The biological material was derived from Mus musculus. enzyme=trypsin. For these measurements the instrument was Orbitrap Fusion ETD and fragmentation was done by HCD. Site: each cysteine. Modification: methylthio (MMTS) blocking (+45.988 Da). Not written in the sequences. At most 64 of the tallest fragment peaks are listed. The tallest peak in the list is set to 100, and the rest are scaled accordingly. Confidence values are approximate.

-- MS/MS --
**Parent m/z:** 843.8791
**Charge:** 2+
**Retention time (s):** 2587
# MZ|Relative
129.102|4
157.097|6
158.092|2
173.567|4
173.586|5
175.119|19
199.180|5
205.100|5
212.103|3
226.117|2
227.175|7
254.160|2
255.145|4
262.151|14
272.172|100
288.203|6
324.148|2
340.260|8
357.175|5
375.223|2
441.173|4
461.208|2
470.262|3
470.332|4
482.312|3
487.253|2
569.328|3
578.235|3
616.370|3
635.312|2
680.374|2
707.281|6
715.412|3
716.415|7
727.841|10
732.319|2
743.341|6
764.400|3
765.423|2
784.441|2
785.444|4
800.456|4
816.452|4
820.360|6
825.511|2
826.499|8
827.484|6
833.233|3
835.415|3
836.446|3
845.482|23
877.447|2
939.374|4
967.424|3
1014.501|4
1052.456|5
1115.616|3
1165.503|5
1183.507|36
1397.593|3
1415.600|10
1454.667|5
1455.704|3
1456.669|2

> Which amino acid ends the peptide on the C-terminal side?
R = arginine.

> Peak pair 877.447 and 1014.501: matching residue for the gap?
The separation is 137.054, consistent with histidine (H) at residue mass 137.059.

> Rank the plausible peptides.
TMPGGNDHEIFTDPR, 0.99

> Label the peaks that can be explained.
158.092 (y1-17) | 175.119 (y1) | 205.100 (a2) | 212.103 (int PGG) | 254.160 (y2-18) | 255.145 (y2-17) | 272.172 (y2) | 441.173 (int PGGND) | 461.208 (int FTDP) | 578.235 (int PGGNDH) | 635.312 (y5) | 727.841 (y13^2+) | 877.447 (y7) | 939.374 (b9) | 1014.501 (y8) | 1052.456 (b10) | 1397.593 (b13-18) | 1415.600 (b13) | 1454.667 (y13)

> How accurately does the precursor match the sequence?
With a calculated m/z of 843.8807, the error comes to -1.8 ppm.